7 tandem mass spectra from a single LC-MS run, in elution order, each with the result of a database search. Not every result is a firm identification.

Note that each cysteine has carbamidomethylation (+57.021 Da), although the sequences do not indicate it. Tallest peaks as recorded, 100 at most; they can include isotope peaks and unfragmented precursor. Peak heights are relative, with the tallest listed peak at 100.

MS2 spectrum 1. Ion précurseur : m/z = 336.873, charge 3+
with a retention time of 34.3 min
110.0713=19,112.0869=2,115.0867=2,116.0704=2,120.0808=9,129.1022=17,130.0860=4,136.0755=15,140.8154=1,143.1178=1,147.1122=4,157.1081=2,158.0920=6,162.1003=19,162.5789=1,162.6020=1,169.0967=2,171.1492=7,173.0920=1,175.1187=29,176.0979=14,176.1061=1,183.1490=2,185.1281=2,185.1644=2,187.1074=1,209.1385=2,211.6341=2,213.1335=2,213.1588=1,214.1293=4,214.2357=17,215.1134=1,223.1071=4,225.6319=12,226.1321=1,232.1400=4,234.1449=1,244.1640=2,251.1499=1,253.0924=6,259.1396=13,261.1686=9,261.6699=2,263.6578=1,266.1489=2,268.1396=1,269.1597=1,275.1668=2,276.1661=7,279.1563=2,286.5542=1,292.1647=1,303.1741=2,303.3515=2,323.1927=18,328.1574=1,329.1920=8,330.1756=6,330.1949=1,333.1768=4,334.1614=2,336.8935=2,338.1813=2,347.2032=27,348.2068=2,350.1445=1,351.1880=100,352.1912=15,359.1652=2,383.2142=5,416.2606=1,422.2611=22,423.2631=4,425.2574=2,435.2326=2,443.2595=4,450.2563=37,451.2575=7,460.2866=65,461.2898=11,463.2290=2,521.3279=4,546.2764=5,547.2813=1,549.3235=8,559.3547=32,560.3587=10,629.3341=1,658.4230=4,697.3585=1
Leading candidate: RGHVVLATR
Probability correct: 99%
PTMs: none; Molecular formula: C43H77N17O11; Bonds covered: 7 of 8
Annotated peaks: 110.0713 Imm-H; 112.0869 Imm-R-NH3; 157.1081 y1-H2O+; 158.0920 y1-NH3+; 173.0920 int. AT; 175.1187 y1+; 176.0979 b3++; 185.1281 int. LA; 185.1644 int. VL-CO; 213.1588 int. VL; 214.1293 b2+; 225.6319 b4++; 226.1321 b4++ isotope; 259.1396 y2-NH3+; 275.1668 b5++; 276.1661 y2+; 323.1927 a3+; 329.1920 y3-H2O+; 330.1756 y3-NH3+; 330.1949 y3-H2O+ isotope; 333.1768 b3-H2O+; 334.1614 b3-NH3+; 347.2032 y3+; 348.2068 y3+ isotope; 351.1880 b3+; 352.1912 b3+ isotope; 422.2611 a4+; 423.2631 a4+ isotope; 443.2595 y4-NH3+; 450.2563 b4+; 451.2575 b4+ isotope; 460.2866 y4+; 461.2898 y4+ isotope; 521.3279 a5+; 549.3235 b5+; 559.3547 y5+; 560.3587 y5+ isotope; 658.4230 y6+

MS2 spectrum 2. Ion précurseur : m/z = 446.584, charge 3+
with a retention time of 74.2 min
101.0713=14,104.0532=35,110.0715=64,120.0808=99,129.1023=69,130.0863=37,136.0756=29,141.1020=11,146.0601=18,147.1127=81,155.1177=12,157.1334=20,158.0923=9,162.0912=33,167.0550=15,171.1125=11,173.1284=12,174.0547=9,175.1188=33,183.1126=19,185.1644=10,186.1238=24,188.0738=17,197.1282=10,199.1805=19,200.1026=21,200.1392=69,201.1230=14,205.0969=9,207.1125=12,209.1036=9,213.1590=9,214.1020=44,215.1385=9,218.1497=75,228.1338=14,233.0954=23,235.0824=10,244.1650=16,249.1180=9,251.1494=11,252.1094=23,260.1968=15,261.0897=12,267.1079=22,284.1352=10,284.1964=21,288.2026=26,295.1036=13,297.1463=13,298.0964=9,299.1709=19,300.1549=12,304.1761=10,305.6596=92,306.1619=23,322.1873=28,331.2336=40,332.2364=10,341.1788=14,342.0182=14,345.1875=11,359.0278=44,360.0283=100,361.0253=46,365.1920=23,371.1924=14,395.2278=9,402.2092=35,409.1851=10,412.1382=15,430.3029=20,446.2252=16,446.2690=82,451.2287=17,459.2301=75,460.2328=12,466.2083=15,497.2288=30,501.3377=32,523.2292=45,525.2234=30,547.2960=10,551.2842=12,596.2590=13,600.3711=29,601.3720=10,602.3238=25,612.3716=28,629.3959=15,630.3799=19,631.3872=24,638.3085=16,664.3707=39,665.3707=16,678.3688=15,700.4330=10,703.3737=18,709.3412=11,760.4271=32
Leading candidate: INHCIAQAVLAK
Probability correct: 99%
PTMs: only the fixed ones; Molecular formula: C58H100N18O16S; Bonds covered: 10 of 11
Annotated peaks: 101.0713 Imm-Q; 110.0715 Imm-H; 129.1023 y1-H2O+; 130.0863 y1-NH3+; 147.1127 y1+; 200.1392 a2+; 201.1230 y2-NH3+; 218.1497 y2+; 228.1338 b2+; 284.1964 int. AVL; 299.1709 int. QAV; 331.2336 y3+; 332.2364 y3+ isotope; 365.1920 b3+; 412.1382 int. NHC; 430.3029 y4+; 497.2288 a4+; 501.3377 y5+; 525.2234 b4+; 547.2960 y10-NH3++; 612.3716 y6-NH3+; 629.3959 y6+; 638.3085 b5+; 700.4330 y7+; 709.3412 b6+

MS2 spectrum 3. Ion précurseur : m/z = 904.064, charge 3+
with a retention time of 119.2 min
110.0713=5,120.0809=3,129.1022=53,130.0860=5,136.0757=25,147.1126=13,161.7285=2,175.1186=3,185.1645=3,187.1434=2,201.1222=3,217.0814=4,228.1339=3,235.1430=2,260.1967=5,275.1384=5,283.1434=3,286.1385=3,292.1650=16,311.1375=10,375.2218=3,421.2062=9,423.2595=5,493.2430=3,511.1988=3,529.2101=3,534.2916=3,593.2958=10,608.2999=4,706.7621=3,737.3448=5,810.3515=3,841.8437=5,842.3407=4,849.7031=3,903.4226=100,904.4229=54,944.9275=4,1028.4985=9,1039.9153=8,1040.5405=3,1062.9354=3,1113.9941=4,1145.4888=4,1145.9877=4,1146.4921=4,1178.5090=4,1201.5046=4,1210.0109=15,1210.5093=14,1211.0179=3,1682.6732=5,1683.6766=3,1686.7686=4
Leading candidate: YKELVEEHPMCSGCWM(+15.99)AYYIK
Probability correct: 55%
Could also be: YKELVEEHPM(+15.99)CSGCWMAYYIK, 35%
Same sequence; the site is what is uncertain.
Annotated peaks (first sequence): 110.0713 Imm-H; 129.1022 y1-H2O+; 130.0860 y1-NH3+; 136.0757 Imm-Y; 147.1126 y1+; 260.1967 y2+; 275.1384 b2-NH3+; 292.1650 b2+; 421.2062 b3+; 423.2595 y3+; 534.2916 b4+; 841.8437 y13++; 842.3407 y13++ isotope; 849.7031 y20+++; 1028.4985 b8+; 1062.9354 b17++; 1145.4888 y18++; 1145.9877 y18++ isotope; 1146.4921 y18++ 2nd isotope; 1201.5046 y19-NH3++; 1210.0109 y19++; 1210.5093 y19++ isotope; 1211.0179 y19++ 2nd isotope; 1682.6732 y13+; 1683.6766 y13+ isotope

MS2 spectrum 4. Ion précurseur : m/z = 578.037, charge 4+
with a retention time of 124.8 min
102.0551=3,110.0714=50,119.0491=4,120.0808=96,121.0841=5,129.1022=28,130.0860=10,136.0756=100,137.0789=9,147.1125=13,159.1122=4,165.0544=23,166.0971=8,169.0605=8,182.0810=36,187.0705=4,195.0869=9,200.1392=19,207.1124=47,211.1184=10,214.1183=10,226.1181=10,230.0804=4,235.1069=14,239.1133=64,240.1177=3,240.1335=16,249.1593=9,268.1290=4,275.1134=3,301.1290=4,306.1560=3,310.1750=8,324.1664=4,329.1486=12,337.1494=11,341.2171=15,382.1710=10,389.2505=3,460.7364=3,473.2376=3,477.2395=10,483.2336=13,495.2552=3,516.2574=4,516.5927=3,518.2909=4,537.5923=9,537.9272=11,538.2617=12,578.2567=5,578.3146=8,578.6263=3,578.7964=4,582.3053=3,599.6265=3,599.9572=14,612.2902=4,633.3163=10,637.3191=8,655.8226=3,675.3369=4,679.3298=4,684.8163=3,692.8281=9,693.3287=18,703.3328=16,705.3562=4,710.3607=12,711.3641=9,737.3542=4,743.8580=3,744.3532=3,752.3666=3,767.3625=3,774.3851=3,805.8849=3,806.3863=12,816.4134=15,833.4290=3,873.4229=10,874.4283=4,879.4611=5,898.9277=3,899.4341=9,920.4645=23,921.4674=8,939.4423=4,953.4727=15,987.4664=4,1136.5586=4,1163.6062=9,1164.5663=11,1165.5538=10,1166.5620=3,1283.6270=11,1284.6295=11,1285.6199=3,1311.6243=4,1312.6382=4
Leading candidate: EGVNISVHYM(+15.99)PLHLTEYYK
Probability correct: 99%
PTMs: oxidation on M10; Molecular formula: C106H157N25O31S; Bonds covered: 14 of 18
Annotated peaks: 102.0551 a1+; 110.0714 Imm-H; 129.1022 y1-H2O+; 130.0860 y1-NH3+; 136.0756 Imm-Y; 137.0789 Imm-Y isotope; 147.1125 y1+; 169.0605 b2-H2O+; 187.0705 b2+; 268.1290 b3-H2O+; 306.1560 int. SVH-H2O; 310.1750 y2+; 324.1664 int. SVH; 382.1710 b4-H2O+; 473.2376 y3+; 477.2395 y7++; 495.2552 b5-H2O+; 537.5923 y12+++; 537.9272 y12+++ isotope; 538.2617 y12+++ 2nd isotope; 582.3053 y9++; 599.6265 y14+++; 637.3191 y15+++; 655.8226 y10++; 675.3369 y16+++; 703.3328 y5+; 705.3562 y11-CH4SO++; 737.3542 y11++; 805.8849 y12++; 816.4134 y6+; 898.9277 y14++; 953.4727 y7+; 1163.6062 y9+

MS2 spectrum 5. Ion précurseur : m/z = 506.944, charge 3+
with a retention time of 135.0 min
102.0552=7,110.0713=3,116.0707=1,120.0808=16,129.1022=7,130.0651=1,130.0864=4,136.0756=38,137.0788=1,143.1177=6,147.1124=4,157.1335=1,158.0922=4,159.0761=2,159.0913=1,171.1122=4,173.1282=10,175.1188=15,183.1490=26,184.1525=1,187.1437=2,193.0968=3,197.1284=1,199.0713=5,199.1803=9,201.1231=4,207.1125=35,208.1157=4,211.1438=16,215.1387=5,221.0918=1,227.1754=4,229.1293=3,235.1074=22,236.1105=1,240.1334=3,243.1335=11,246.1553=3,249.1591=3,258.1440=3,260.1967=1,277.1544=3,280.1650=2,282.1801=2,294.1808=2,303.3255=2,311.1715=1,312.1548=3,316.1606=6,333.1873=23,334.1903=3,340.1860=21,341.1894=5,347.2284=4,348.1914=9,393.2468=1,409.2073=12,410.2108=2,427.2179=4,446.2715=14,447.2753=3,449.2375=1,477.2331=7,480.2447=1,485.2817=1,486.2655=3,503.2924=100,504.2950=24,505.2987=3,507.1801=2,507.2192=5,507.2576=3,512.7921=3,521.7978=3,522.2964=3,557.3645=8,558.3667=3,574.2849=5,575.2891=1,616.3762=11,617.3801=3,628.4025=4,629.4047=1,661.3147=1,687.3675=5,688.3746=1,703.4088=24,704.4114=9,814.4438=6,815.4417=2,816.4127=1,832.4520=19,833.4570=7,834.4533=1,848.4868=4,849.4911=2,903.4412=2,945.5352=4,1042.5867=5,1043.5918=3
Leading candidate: AYLEPIESLGLSAR
Probability correct: 99%
PTMs: none; Molecular formula: C68H111N17O22; Bonds covered: 12 of 13
Annotated peaks: 102.0552 Imm-E; 136.0756 Imm-Y; 137.0788 Imm-Y isotope; 143.1177 int. LG-CO; 158.0922 y1-NH3+; 159.0761 int. SA; 171.1122 int. LG; 173.1282 int. SL-CO; 175.1188 y1+; 183.1490 int. PI-CO; 184.1525 int. PI-CO isotope; 201.1231 int. SL; 207.1125 a2+; 208.1157 a2+ isotope; 211.1438 int. PI; 215.1387 int. LE-CO; 229.1293 y2-NH3+; 235.1074 b2+; 236.1105 b2+ isotope; 240.1334 int. SLG-H2O; 243.1335 int. LE; 246.1553 y2+; 249.1591 int. YL-CO; 258.1440 int. SLG; 277.1544 int. YL; 316.1606 y3-NH3+; 333.1873 y3+; 334.1903 y3+ isotope; 340.1860 int. LEP; 341.1894 int. LEP isotope; 348.1914 b3+; 427.2179 int. PIES; 446.2715 y4+; 447.2753 y4+ isotope; 449.2375 a4+; 477.2331 b4+; 485.2817 y5-H2O+; 486.2655 y5-NH3+; 503.2924 y5+; 504.2950 y5+ isotope; 505.2987 y5+ 2nd isotope; 512.7921 y10-H2O++; 521.7978 y10++; 522.2964 y10++ isotope; 574.2849 b5+; 575.2891 b5+ isotope; 616.3762 y6+; 617.3801 y6+ isotope; 687.3675 b6+; 688.3746 b6+ isotope; 703.4088 y7+; 704.4114 y7+ isotope; 814.4438 y8-H2O+; 815.4417 y8-H2O+ isotope; 816.4127 b7+; 832.4520 y8+; 833.4570 y8+ isotope; 834.4533 y8+ 2nd isotope; 903.4412 b8+; 945.5352 y9+; 1042.5867 y10+; 1043.5918 y10+ isotope
Further peaks fit a co-eluting peptide: LILGSSVGYAPISIK, 3+, precursor 506.64. Ions: 147.1124 y1+; 227.1754 b2+; 260.1967 y2+; 347.2284 y3+; 557.3645 y5+; 628.4025 y6+; 848.4868 y8+

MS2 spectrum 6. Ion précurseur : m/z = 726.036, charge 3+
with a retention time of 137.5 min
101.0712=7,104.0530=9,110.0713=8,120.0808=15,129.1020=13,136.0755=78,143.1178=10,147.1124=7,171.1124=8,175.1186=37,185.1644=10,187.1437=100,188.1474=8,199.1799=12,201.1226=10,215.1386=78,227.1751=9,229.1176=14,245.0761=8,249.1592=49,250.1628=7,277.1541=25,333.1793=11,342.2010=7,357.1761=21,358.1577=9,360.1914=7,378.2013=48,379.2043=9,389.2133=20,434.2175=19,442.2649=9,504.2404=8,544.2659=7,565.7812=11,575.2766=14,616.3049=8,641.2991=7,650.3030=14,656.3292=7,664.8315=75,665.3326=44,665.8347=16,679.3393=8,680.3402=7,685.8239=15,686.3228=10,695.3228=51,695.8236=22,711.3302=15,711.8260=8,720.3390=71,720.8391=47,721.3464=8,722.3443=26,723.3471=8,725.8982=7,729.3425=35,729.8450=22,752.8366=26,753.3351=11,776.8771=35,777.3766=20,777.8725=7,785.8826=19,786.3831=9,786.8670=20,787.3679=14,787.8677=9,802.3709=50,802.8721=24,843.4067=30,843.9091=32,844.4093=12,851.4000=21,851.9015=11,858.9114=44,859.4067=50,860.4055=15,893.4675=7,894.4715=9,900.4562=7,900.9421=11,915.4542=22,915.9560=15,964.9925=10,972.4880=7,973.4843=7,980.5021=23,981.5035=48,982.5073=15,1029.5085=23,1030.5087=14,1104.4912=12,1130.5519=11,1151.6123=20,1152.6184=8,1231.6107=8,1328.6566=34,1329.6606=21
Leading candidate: TLYILDEPTTGLHFADVDR
Probability correct: 99%
PTMs: none; Molecular formula: C98H150N24O32; Bonds covered: 14 of 18
Annotated peaks: 110.0713 Imm-H; 120.0808 Imm-F; 136.0755 Imm-Y; 143.1178 int. GL-CO; 171.1124 int. GL; 175.1186 y1+; 187.1437 a2+; 188.1474 a2+ isotope; 199.1799 int. IL-CO; 201.1226 int. LD-CO; 215.1386 b2+; 227.1751 int. IL; 229.1176 int. LD; 245.0761 int. DE; 249.1592 int. LY-CO; 250.1628 int. LY-CO isotope; 277.1541 int. LY; 342.2010 int. ILD; 357.1761 int. PTTG; 358.1577 int. LDE; 360.1914 b3-H2O+; 378.2013 b3+; 379.2043 b3+ isotope; 389.2133 y3+; 504.2404 y4+; 565.7812 y10++; 575.2766 y5+; 616.3049 y11++; 664.8315 y12++; 665.3326 y12++ isotope; 665.8347 y12++ 2nd isotope; 722.3443 y6+; 723.3471 y6+ isotope; 786.8670 y14++; 787.3679 y14++ isotope; 787.8677 y14++ 2nd isotope; 843.4067 y15++; 843.9091 y15++ isotope; 844.4093 y15++ 2nd isotope; 972.4880 y8+; 973.4843 y8+ isotope; 1029.5085 y9+; 1030.5087 y9+ isotope; 1130.5519 y10+; 1231.6107 y11+; 1328.6566 y12+; 1329.6606 y12+ isotope

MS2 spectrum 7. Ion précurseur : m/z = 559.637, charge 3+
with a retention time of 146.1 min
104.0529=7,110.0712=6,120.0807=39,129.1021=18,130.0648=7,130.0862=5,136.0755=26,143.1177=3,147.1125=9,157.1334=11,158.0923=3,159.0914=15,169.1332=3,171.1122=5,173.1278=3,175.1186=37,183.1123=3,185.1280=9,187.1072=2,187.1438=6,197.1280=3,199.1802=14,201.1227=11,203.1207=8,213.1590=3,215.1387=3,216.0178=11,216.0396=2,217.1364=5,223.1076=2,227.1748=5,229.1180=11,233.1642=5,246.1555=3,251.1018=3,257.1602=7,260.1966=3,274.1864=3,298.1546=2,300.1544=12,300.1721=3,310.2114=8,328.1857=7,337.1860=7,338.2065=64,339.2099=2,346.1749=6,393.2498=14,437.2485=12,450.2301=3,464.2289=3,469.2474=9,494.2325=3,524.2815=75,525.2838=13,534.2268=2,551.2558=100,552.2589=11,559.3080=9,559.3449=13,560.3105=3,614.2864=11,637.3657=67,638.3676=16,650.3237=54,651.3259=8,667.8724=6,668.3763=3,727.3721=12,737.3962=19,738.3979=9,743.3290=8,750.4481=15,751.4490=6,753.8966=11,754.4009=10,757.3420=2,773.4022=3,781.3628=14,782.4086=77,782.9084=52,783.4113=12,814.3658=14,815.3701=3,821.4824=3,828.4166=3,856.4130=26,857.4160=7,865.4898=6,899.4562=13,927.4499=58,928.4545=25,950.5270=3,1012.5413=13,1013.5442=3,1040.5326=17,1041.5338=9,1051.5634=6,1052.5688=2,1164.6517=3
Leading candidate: IGGDRLDEAIISYVR
Probability correct: 99%
PTMs: none; Molecular formula: C73H121N21O24; Bonds covered: 11 of 14
Annotated peaks: 136.0755 Imm-Y; 143.1177 a2+; 157.1334 int. AI-CO; 158.0923 y1-NH3+; 171.1122 b2+; 173.1278 int. IS-CO; 175.1186 y1+; 183.1123 int. IS-H2O; 185.1280 int. AI; 199.1802 int. II-CO; 201.1227 int. IS; 223.1076 int. SY-CO; 227.1748 int. II; 229.1180 int. LD; 251.1018 int. SY; 257.1602 y2-NH3+; 274.1864 y2+; 437.2485 y3+; 464.2289 b9++; 524.2815 y4+; 525.2838 y4+ isotope; 637.3657 y5+; 638.3676 y5+ isotope; 667.8724 y11++; 668.3763 y11++ isotope; 727.3721 b7+; 750.4481 y6+; 751.4490 y6+ isotope; 753.8966 y13++; 754.4009 y13++ isotope; 773.4022 y14-H2O++; 782.4086 y14++; 782.9084 y14++ isotope; 783.4113 y14++ 2nd isotope; 821.4824 y7+; 828.4166 a8+; 856.4130 b8+; 857.4160 b8+ isotope; 899.4562 a9+; 927.4499 b9+; 928.4545 b9+ isotope; 950.5270 y8+; 1012.5413 a10+; 1013.5442 a10+ isotope; 1040.5326 b10+; 1041.5338 b10+ isotope

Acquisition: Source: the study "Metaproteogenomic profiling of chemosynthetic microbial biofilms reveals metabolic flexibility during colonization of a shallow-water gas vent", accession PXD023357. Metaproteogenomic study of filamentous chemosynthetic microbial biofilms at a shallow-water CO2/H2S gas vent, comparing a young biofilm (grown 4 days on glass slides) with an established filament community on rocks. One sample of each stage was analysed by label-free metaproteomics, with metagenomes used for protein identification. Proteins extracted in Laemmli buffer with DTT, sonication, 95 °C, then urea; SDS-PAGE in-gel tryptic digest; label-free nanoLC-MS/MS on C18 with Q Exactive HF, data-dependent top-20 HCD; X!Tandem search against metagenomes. The sample: organism: microbial mat metagenome (Epsilon- and Gammaproteobacteria); material: filamentous microbial biofilm; setting: shallow-water marine gas vent, about 3 m depth; extract: total protein, Laemmli buffer and urea, in-gel trypsin digest; method: label-free nanoLC-MS/MS, C18, Q Exactive HF, data-dependent acquisition. The protease used was trypsin.